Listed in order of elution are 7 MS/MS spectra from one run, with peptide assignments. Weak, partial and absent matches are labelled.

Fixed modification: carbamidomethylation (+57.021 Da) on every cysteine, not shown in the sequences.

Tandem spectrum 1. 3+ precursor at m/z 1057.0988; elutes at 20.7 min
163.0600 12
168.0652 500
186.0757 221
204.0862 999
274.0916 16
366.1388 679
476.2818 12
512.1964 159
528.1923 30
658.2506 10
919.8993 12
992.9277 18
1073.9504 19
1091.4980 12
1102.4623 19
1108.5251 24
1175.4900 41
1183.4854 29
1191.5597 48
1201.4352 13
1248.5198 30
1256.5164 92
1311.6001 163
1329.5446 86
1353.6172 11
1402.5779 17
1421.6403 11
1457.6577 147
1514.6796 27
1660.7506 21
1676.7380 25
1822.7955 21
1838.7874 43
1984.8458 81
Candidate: no reliable match

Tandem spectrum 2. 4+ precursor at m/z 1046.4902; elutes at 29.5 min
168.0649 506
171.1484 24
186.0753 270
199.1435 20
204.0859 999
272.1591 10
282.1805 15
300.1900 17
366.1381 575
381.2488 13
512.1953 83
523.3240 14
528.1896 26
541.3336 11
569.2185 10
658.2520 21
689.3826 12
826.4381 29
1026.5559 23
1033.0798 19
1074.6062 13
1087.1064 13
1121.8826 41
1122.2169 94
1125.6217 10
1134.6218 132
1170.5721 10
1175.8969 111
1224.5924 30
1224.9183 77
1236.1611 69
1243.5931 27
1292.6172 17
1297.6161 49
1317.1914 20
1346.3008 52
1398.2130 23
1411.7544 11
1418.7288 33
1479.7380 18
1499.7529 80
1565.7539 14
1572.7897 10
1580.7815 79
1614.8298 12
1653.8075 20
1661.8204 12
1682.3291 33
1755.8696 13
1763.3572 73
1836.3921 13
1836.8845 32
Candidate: VVTVAALGTNISIHKDEIGK with an N-glycan of about 2118 Da, composition not settled
Conf.: fairly confident, 90%
Fragment matches:
168.0649	ox HexNAc-2H2O
171.1484	a2
186.0753	ox HexNAc-H2O
199.1435	b2
204.0859	ox HexNAc
272.1591	int(TVA)
282.1805	b3-H2O
300.1900	b3
366.1381	ox HexHexNAc
381.2488	b4-H2O
512.1953	ox HexHexNAcFuc
523.3240	b6-H2O
528.1896	ox Hex2HexNAc
541.3336	b6
689.3826	y6
826.4381	y7
1026.5559	y9
1033.0798	Y0²⁺
1134.6218	Y1²⁺
1236.1611	Y2²⁺
1317.1914	Y3²⁺
1398.2130	Y4²⁺
1411.7544	y13

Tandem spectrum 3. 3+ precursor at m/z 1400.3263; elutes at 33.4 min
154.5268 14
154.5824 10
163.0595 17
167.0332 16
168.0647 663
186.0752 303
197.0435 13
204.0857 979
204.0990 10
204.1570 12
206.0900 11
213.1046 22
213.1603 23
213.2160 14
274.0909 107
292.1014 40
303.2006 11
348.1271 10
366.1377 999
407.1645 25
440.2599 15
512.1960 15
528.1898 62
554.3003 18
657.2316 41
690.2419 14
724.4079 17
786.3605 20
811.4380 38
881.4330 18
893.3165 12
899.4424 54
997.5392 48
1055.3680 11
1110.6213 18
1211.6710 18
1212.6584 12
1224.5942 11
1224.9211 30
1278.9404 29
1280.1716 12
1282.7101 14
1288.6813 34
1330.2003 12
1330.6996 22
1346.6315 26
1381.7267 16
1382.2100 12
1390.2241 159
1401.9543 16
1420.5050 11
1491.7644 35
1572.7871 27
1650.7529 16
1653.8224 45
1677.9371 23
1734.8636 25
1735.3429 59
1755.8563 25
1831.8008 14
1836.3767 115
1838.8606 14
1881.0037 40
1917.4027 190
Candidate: GVVTDEQGIPIANATISVSGINHGVK plus an N-glycan near 1623 Da; its composition is open
Conf.: fairly confident, 90%
Fragment matches:
168.0647	ox HexNAc-2H2O
186.0752	ox HexNAc-H2O
204.0857	ox HexNAc
303.2006	y3
366.1377	ox HexHexNAc
440.2599	y4
528.1898	ox Hex2HexNAc
554.3003	y5
724.4079	y7
786.3605	b8
811.4380	y8
881.4330	b9-H2O
899.4424	b9
997.5392	y10
1110.6213	y11
1211.6710	y12
1282.7101	y13
1288.6813	Y0²⁺
1390.2241	Y1²⁺
1491.7644	Y2²⁺
1572.7871	Y3²⁺
1653.8224	Y4²⁺
1677.9371	y17

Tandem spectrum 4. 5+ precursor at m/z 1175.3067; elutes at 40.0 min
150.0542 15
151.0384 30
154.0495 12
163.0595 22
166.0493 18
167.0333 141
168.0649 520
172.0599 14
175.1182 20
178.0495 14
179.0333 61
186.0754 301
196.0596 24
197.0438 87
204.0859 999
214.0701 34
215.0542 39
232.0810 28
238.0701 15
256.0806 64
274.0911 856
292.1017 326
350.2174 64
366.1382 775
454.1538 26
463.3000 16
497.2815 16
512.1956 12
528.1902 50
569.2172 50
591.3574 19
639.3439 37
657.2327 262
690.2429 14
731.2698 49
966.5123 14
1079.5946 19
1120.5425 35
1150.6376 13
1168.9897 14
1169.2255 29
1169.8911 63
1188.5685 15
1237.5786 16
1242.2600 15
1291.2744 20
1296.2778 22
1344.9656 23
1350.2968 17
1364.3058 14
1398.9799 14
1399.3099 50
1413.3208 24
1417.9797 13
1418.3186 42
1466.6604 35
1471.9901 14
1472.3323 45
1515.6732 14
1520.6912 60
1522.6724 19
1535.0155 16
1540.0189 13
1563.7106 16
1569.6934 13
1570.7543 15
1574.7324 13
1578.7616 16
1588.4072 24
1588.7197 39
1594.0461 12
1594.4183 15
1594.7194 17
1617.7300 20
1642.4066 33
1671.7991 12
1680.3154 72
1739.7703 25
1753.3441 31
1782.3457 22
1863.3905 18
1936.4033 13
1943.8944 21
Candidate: VIHLQFNNIASITDDTFCKAN[Glycan:HexNAc5Hex6Fuc1NeuAc2]DTSYIR
Conf.: fairly confident, 90%
Fragment matches:
168.0649	ox HexNAc-2H2O
175.1182	y1
186.0754	ox HexNAc-H2O
204.0859	ox HexNAc
274.0911	ox NeuAc-H2O
292.1017	ox NeuAc
350.2174	b3
366.1382	ox HexHexNAc
463.3000	b4
512.1956	ox HexHexNAcFuc
528.1902	ox Hex2HexNAc
591.3574	b5
639.3439	y5
657.2327	ox HexHexNAcNeuAc
966.5123	b8
1079.5946	b9
1120.5425	Y1³⁺
1150.6376	b10
1169.2255	Y1+Fuc³⁺
1242.2600	Y3³⁺
1296.2778	Y4³⁺
1350.2968	Y5³⁺
1578.7616	Y0²⁺
1680.3154	Y1²⁺
1753.3441	Y1+Fuc²⁺
1943.8944	Y4²⁺

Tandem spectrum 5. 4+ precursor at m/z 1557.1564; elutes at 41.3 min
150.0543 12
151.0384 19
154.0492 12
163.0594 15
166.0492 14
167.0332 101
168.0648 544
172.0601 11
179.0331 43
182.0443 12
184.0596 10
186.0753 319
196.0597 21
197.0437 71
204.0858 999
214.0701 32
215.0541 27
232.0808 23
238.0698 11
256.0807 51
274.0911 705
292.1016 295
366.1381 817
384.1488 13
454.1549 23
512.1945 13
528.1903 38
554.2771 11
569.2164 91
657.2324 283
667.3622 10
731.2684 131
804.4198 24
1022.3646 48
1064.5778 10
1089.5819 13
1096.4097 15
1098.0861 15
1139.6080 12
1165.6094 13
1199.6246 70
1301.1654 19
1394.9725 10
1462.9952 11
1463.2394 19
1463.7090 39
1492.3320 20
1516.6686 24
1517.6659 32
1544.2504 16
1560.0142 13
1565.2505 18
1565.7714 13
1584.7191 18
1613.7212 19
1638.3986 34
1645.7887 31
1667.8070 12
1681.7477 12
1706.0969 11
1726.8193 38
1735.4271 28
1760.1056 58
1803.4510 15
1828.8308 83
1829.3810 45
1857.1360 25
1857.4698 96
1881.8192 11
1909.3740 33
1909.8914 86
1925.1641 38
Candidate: LGSFEGLVNLTFIHLQHNR plus an N-glycan near 4029 Da; its composition is open, taking the precursor as the M+1 isotope peak
Conf.: fairly confident, 90%
Fragment matches:
168.0648	ox HexNAc-2H2O
186.0753	ox HexNAc-H2O
204.0858	ox HexNAc
274.0911	ox NeuAc-H2O
292.1016	ox NeuAc
366.1381	ox HexHexNAc
512.1945	ox HexHexNAcFuc
528.1903	ox Hex2HexNAc
554.2771	y4
657.2324	ox HexHexNAcNeuAc
667.3622	y5
804.4198	y6
1064.5778	y8
1098.0861	Y0²⁺
1165.6094	y9
1199.6246	Y1²⁺
1301.1654	Y2²⁺
1544.2504	Y5²⁺

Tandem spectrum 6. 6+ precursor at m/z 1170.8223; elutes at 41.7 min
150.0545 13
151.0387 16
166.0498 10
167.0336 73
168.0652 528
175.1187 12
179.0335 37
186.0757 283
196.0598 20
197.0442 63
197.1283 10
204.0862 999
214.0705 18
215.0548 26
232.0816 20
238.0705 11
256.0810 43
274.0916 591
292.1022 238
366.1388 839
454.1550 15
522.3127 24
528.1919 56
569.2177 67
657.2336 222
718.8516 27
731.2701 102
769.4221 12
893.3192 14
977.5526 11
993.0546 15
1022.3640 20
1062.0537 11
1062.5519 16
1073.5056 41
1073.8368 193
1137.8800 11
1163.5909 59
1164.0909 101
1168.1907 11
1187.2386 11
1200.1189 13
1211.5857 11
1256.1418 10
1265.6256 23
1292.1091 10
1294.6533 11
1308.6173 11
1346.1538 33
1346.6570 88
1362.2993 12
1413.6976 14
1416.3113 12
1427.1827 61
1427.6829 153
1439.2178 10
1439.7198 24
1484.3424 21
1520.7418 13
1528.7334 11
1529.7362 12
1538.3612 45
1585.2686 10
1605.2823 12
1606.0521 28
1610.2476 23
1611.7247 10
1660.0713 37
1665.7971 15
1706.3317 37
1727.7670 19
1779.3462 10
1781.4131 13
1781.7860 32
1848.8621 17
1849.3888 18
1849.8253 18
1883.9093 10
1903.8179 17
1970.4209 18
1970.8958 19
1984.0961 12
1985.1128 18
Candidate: INGTQICPNDLVAFHDFSSDLENVPHLR, glycosylated (about 3809 Da of glycan, composition uncertain), taking the precursor as the M+2 isotope peak
Conf.: fairly confident, 90%
Fragment matches:
168.0652	ox HexNAc-2H2O
175.1187	y1
186.0757	ox HexNAc-H2O
197.1283	int(VP)
204.0862	ox HexNAc
274.0916	ox NeuAc-H2O
292.1022	ox NeuAc
366.1388	ox HexHexNAc
522.3127	y4
528.1919	ox Hex2HexNAc
657.2336	ox HexHexNAcNeuAc
977.5526	y8
1137.8800	Y1³⁺
1211.5857	y21²⁺
1308.6173	b12-NH3
1413.6976	y12
1528.7334	y13
1529.7362	y13 iso1
1665.7971	y14
1706.3317	Y1²⁺
1779.3462	Y1+Fuc²⁺
1883.9093	y16

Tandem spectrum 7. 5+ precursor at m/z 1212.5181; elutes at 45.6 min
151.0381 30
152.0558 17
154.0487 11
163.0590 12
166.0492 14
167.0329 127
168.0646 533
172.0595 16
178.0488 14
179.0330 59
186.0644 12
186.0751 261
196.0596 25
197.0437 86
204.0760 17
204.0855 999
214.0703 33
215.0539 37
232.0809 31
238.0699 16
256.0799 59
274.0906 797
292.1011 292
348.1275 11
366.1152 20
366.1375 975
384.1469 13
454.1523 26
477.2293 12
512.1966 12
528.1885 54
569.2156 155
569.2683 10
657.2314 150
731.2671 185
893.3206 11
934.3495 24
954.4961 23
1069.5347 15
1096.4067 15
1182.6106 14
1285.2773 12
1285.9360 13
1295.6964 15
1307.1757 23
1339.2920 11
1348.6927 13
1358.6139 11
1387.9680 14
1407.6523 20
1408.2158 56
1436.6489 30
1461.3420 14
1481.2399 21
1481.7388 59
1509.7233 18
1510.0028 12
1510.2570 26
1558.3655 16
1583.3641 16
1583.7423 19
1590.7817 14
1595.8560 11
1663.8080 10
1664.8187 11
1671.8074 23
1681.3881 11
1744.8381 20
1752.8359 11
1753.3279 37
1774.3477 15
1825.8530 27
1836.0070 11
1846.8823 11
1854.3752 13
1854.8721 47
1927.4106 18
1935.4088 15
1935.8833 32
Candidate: AFENVTDLQWLILDHNLLENSK with an N-glycan of about 3446 Da, composition not settled
Conf.: fairly confident, 90%
Fragment matches:
168.0646	ox HexNAc-2H2O
186.0751	ox HexNAc-H2O
204.0855	ox HexNAc
274.0906	ox NeuAc-H2O
292.1011	ox NeuAc
366.1375	ox HexHexNAc
477.2293	y4
512.1966	ox HexHexNAcFuc
528.1885	ox Hex2HexNAc
657.2314	ox HexHexNAcNeuAc
954.4961	y8
1069.5347	y9
1182.6106	y10
1295.6964	y11
1408.2158	Y1²⁺
1481.2399	Y1+Fuc²⁺
1481.7388	Y1+Fuc²⁺ iso1
1590.7817	Y3²⁺
1671.8074	Y4²⁺
1752.8359	Y5²⁺
1753.3279	Y5²⁺ iso1
1836.0070	y15

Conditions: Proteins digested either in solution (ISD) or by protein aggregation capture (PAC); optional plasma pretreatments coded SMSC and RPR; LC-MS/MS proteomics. Proteins were subjected to digestion with trypsin. For these spectra the fragmentation method was HCD.